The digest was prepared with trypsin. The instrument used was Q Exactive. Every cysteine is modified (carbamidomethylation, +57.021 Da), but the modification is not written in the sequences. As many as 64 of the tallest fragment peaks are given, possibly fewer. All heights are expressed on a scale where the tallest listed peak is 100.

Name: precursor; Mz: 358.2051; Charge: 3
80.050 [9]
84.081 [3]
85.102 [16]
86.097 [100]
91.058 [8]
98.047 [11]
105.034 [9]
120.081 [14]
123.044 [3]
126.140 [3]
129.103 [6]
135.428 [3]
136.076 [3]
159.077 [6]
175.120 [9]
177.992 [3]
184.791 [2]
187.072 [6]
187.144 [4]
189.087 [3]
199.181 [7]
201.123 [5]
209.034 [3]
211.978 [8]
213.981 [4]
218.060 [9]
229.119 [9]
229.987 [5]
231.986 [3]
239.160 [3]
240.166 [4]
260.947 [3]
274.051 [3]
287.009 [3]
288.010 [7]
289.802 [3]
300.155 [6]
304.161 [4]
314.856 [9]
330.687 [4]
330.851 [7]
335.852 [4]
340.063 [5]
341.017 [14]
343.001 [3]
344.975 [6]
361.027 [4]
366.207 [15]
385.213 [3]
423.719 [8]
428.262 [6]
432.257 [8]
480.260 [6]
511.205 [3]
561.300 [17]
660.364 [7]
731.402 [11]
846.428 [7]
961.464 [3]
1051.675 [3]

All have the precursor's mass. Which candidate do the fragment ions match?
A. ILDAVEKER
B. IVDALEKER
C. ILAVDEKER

Candidate A.

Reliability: 0.99
Assignments: 175.120 -> y1 | 304.161 -> y2 | 432.257 -> y3 | 561.300 -> y4 | 660.364 -> y5 | 330.687 -> y5 2+ | 731.402 -> y6 | 366.207 -> y6 2+ | 846.428 -> y7 | 423.719 -> y7 2+ | 480.260 -> y8 2+ | 199.181 -> a2 | 159.077 -> int. DA-CO | 187.072 -> int. DA | 201.123 -> int. LD-CO | 229.119 -> int. LD | 300.155 -> int. LDA | 84.081 -> immonium K-NH3 | 86.097 -> immonium L/I